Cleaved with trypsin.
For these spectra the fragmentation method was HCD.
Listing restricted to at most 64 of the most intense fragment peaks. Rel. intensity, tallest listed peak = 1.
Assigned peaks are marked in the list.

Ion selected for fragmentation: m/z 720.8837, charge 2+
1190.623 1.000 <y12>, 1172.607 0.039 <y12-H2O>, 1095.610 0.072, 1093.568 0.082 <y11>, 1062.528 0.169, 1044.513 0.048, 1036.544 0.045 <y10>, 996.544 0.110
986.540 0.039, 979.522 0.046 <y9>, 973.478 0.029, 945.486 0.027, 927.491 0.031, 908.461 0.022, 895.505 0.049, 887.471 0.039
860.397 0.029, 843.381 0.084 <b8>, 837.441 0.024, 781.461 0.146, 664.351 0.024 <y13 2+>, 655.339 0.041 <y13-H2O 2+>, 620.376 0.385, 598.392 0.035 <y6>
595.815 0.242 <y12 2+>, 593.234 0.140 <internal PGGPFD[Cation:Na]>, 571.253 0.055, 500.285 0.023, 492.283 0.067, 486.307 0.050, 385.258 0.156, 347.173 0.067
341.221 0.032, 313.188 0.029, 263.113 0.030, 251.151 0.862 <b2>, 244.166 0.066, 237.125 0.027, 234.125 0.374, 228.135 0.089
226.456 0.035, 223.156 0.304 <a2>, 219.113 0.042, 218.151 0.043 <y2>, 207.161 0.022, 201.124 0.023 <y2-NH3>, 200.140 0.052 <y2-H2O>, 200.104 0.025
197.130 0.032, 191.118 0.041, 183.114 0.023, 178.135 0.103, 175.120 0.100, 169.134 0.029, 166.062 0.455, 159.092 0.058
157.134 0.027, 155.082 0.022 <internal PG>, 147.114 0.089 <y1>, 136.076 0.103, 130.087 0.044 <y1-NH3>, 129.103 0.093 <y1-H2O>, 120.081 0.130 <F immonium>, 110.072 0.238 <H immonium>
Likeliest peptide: LHPGGPFDPLGLAK, carrying a sodium ion in place of a proton (+21.982 Da) at an undetermined site (90%)